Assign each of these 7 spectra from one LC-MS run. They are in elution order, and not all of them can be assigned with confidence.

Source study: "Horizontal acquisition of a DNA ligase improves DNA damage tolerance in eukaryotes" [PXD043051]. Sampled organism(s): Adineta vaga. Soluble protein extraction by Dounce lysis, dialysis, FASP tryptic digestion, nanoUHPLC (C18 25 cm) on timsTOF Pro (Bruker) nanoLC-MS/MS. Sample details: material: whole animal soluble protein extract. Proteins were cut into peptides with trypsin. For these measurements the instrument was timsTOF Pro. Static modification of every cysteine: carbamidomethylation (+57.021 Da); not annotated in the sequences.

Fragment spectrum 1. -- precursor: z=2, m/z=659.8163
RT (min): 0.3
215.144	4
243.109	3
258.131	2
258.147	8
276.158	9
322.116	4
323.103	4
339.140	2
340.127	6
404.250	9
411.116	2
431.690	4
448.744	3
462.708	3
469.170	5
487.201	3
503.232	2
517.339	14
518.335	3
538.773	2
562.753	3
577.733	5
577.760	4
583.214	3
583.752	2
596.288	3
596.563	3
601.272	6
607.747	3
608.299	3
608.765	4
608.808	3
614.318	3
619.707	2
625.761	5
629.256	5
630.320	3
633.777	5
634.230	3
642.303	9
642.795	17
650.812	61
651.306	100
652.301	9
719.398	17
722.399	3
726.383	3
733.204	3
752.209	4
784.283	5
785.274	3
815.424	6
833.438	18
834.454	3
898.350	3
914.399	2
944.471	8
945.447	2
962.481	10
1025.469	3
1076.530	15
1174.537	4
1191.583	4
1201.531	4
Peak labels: no ion series assigned
First choice: no confident match
Observed mass: 1317.618 Da

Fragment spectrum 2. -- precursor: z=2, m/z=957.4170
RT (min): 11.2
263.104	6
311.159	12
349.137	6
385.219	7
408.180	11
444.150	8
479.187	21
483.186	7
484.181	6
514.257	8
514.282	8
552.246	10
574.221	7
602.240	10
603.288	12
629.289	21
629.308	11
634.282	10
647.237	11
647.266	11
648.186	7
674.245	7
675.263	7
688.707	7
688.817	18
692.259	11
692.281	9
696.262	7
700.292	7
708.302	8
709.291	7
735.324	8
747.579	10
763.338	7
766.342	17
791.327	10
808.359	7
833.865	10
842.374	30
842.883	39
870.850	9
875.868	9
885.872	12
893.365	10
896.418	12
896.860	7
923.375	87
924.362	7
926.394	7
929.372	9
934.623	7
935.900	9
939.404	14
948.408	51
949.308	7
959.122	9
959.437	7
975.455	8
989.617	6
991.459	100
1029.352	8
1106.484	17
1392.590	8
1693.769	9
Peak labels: no ion series assigned
First choice: unknown
Observed mass: 1912.819 Da

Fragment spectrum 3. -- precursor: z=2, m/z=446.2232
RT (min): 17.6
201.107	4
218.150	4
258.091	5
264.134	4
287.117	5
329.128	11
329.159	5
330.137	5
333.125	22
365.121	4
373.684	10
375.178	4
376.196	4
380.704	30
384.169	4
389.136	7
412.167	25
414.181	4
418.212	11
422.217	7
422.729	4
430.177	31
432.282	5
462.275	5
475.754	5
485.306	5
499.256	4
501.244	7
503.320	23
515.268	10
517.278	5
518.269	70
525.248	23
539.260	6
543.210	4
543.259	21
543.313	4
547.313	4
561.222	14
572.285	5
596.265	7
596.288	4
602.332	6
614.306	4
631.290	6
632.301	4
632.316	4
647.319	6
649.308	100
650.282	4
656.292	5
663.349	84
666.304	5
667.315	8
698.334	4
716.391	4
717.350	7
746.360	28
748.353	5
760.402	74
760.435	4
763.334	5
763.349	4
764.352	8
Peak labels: 218.15 -> y2 +AK, 432.28 -> y4 +TI, 503.32 -> y5 +A, 663.35 -> y6 +C, 760.40 -> y7 +P, 380.70 -> y7 2+, 389.14 -> b3 +MPC, 561.22 -> b5 +AT, 485.31 -> y5-H2O, 543.21 -> b5-H2O, 656.29 -> b6-H2O, 201.11 -> a2, 329.13 -> int PCA, 333.13 -> int CAT, 430.18 -> int PCAT, 543.26 -> int PCATI
First choice: MPCATIAK, probability 90%
Modified residues: only the fixed ones
Chemical formula: C37H66N10O11S2
Share of listed intensity explained: 42%
Observed mass: 890.432 Da
Order taken from the database: A7-K8

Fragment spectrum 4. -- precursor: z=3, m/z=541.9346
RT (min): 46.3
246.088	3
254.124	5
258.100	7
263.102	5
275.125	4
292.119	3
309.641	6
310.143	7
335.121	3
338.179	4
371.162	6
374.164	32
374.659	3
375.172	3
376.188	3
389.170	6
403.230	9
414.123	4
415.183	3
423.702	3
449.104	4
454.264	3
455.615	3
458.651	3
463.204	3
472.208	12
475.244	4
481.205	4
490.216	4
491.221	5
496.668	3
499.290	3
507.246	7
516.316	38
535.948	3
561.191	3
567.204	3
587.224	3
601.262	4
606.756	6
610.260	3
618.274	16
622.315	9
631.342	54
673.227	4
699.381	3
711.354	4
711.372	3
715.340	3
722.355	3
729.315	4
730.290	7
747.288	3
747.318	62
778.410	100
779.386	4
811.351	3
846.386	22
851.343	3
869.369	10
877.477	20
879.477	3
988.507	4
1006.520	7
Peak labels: 403.23 -> y3 +LDR, 516.32 -> y4 +I, 631.34 -> y5 +D, 778.41 -> y6 +F, 877.48 -> y7 +V, 1006.52 -> y8 +E, 275.13 -> b2 +HH, 389.17 -> b3 +N, 490.22 -> b4 +T, 618.27 -> b5 +Q, 309.64 -> b5 2+, 747.32 -> b6 +E, 374.16 -> b6 2+, 846.39 -> b7 +V, 499.29 -> y4-NH3, 988.51 -> y8-H2O, 371.16 -> b3-H2O, 472.21 -> b4-H2O, 729.32 -> b6-H2O, 730.29 -> b6-NH3, 415.18 -> b7-NH3 2+, 263.10 -> int FD, 376.19 -> int EVF
First choice: HHNTQEVFDILDR, probability 99%
Modified residues: none
Chemical formula: C70H106N22O23
Share of listed intensity explained: 73%
Observed mass: 1622.782 Da
Order taken from the database: L11-R13

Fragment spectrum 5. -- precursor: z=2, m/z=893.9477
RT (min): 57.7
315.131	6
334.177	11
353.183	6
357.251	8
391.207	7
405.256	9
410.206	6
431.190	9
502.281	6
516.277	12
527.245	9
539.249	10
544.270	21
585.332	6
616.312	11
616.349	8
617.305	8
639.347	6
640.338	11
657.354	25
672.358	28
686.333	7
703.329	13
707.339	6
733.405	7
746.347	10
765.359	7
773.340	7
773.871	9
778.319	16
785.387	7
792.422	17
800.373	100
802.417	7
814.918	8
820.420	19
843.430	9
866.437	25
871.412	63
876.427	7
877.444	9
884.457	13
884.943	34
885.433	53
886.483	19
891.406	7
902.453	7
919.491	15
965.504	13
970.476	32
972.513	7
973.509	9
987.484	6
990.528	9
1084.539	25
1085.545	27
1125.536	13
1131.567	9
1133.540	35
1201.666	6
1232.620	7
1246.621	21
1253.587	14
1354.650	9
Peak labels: no ion series assigned
First choice: not identified
Observed mass: 1785.881 Da

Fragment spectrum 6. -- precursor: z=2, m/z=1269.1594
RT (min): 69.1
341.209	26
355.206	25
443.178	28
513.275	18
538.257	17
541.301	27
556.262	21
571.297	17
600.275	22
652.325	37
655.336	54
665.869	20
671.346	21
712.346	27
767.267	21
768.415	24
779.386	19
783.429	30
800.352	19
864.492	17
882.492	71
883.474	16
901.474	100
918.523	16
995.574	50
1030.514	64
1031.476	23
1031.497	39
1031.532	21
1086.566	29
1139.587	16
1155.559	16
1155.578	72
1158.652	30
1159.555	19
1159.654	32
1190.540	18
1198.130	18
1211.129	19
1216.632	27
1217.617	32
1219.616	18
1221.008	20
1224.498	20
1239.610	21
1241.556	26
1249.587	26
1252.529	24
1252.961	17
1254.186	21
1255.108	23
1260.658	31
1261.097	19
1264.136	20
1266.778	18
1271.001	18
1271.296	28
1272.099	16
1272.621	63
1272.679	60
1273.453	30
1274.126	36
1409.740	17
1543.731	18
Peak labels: no ion series assigned
First choice: unknown
Observed mass: 2536.304 Da

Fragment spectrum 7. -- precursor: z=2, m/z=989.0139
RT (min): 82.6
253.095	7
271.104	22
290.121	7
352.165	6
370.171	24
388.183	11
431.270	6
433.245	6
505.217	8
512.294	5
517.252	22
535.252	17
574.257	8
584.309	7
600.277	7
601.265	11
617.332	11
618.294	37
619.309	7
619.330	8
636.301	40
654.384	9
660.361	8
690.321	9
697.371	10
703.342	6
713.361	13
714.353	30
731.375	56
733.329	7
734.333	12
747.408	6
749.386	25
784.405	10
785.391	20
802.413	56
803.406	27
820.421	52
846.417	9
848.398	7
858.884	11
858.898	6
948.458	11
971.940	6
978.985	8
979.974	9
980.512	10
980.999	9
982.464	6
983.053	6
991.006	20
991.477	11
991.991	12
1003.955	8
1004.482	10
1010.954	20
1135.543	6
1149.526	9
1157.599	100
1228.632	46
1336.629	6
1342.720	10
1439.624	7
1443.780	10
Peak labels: no ion series assigned
First choice: unidentified
Observed mass: 1976.013 Da